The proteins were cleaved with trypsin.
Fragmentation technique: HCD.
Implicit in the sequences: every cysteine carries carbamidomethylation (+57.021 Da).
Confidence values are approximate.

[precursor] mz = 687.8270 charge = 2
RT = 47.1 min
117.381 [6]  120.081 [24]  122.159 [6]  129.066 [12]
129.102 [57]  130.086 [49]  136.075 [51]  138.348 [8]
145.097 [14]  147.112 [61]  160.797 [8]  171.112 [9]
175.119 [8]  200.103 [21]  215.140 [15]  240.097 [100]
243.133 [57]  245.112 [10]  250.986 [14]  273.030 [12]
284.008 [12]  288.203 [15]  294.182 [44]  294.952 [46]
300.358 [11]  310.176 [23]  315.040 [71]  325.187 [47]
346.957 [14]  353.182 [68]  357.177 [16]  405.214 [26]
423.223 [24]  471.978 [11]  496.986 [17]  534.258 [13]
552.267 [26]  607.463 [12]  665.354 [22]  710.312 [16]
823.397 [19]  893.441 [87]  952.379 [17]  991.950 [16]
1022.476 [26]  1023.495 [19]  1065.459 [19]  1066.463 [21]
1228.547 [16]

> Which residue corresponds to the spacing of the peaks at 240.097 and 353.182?
Observed difference: 113.085. Matching residue: leucine or isoleucine (L/I). Residue mass: 113.084.

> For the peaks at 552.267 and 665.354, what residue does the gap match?
The residue mass of leucine or isoleucine (L/I) is 113.084, which matches the gap of 113.087.

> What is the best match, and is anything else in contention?
(pyro)-QQLENNLEEFK 90%

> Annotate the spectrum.
b2 at 240.097 | y7 at 893.441 | b3 at 353.182 | y1 at 147.112 | int. LE at 243.133 | y1-H2O at 129.102 | y1-NH3 at 130.086 | a3 at 325.187 | y2 at 294.182 | y3-H2O at 405.214 | y8 at 1022.476 | y4 at 552.267 | imm. F at 120.081 | y3 at 423.223 | y5 at 665.354 | b7 at 823.397 | int. LEN at 357.177 | b10 at 1228.547 | b6 at 710.312 | int. LE-CO at 215.140 | y4-H2O at 534.258

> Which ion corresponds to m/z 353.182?
m/z 353.182 is assigned as b3, that is, the first 3 residues (QQL), charge 1+.